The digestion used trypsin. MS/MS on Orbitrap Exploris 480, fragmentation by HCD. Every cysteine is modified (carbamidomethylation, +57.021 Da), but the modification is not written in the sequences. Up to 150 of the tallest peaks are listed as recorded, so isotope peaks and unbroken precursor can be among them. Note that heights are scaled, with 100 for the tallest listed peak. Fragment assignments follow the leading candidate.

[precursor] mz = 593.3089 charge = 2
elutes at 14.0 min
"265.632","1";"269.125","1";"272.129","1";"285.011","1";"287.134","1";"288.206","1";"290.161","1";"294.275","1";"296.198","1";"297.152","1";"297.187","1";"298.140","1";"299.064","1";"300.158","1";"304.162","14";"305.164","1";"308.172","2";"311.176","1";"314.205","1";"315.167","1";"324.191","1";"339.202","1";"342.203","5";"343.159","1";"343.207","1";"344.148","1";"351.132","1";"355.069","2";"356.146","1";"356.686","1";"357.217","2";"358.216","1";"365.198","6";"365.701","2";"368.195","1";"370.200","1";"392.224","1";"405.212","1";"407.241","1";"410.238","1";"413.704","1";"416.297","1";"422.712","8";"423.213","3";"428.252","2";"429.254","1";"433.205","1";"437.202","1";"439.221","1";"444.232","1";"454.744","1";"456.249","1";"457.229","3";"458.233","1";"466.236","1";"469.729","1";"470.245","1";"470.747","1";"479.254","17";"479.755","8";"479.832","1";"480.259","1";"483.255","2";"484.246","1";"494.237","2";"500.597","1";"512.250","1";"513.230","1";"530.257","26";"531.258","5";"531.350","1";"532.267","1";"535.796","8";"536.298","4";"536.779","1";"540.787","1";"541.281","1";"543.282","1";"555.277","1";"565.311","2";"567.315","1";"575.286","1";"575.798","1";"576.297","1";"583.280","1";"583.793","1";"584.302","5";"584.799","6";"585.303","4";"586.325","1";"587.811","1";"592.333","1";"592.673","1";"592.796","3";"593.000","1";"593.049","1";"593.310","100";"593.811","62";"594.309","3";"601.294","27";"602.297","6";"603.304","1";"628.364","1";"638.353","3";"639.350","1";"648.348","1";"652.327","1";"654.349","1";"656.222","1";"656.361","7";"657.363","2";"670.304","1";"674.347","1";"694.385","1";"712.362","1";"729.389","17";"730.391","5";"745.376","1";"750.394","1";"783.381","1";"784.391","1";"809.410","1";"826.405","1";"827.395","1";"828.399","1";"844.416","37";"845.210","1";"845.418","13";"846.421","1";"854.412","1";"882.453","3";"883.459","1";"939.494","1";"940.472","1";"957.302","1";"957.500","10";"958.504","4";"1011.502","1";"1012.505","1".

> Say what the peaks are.
y2 +ER (304.162) | y3 +E (433.205) | y4 +P (530.257) | y5 +A (601.294) | y6 +K (729.389) | y6++ (365.198) | y7 +D (844.416) | y7++ (422.712) | y8 +I (957.500) | y8++ (479.254) | y9++ +L (535.796) | b3 +DLI (342.203) | b4 +D (457.229) | b6 +KA (656.361) | b8 +PE (882.453) | b9 +E (1011.502) | y2-NH3 (287.134) | y4-H2O (512.250) | y4-NH3 (513.230) | y5-H2O (583.280) | y6-NH3 (712.362) | y6-NH3++ (356.686) | y7-H2O (826.405) | y7-NH3 (827.395) | y7-H2O++ (413.704) | y8-H2O (939.494) | y8-NH3 (940.472) | y8-H2O++ (470.245) | b3-H2O (324.191) | b4-H2O (439.221) | b5-H2O (567.315) | b6-H2O (638.353) | a3 (314.205) | a6 (628.364) | prec-H2O++ (584.302) | prec-NH3++ (584.799) | prec++ (593.310) | internal APE (298.140) | internal DKA (315.167) | internal PEE (356.146) | internal IDKA (428.252) | y2 13C (305.164) | b3 13C (343.207) | y6++ 13C (365.701) | y7++ 13C (423.213) | internal IDKA 13C (429.254) | b4 13C (458.233) | y8-H2O++ 13C (470.747) | y8++ 13C (479.755) | y8++ 13C2 (480.259) | y4 13C (531.258) | y9++ 13C (536.298) | prec-NH3++ 13C (585.303) | prec++ 13C (593.811) | prec++ 13C2 (594.309) | y5 13C (602.297) | y5 13C2 (603.304) | b6 13C (657.363) | y6 13C (730.391) | y7-NH3 13C (828.399) | y7 13C (845.418) | y7 13C2 (846.421) | b8 13C (883.459) | y8 13C (958.504) | b9 13C (1012.505)

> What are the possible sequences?
DLIDKAPEER
Certainty: 0.99